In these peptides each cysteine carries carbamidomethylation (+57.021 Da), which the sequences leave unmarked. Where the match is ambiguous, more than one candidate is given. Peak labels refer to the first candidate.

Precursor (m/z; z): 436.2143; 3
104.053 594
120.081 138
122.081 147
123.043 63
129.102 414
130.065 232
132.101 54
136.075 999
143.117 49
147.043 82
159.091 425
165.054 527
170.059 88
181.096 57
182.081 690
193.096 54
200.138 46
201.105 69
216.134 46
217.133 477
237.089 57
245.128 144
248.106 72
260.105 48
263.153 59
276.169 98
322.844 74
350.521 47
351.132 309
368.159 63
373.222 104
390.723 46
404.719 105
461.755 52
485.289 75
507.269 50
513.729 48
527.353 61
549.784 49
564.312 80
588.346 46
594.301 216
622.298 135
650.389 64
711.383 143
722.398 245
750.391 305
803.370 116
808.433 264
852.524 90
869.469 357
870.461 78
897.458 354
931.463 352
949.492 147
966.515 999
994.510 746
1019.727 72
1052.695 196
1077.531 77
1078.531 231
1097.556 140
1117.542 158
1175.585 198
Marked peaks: 182.081 (y1) | 368.159 (y2) | 803.370 (y6) | 931.463 (y7) | 1078.531 (y8) | 1175.585 (y9) | 201.105 (a2) | 373.222 (internal-PFK) | 588.346 (internal-PFKSK) | 104.053 (imm M) | 120.081 (imm F) | 136.075 (imm Y) | 159.091 (imm W)
Proposed peptides:
- MPFKSKGYWY [99%]
Mods: none; Calculated monoisotopic mass: 1305.6216 Da; Matched intensity: 32%; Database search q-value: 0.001; Protein: E3 ubiquitin-protein ligase RNFT1 (RNFT1, Q5M7Z0); Residues: 277-286; Residues whose order the peaks leave open: S5-Y8

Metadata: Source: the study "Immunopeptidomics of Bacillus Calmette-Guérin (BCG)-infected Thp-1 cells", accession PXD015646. Experimental condition: organism: Homo sapiens infected with Mycobacterium bovis BCG; strain: THP-1; material: macrophage-like cells (PMA-differentiated); treatment: infection with BCG-GFP; extract: HLA class I-bound peptides (W6/32 immunoprecipitation); fraction: pooled odd HPLC fractions. The samples were not digested with a protease. Data acquired on Orbitrap Fusion Lumos.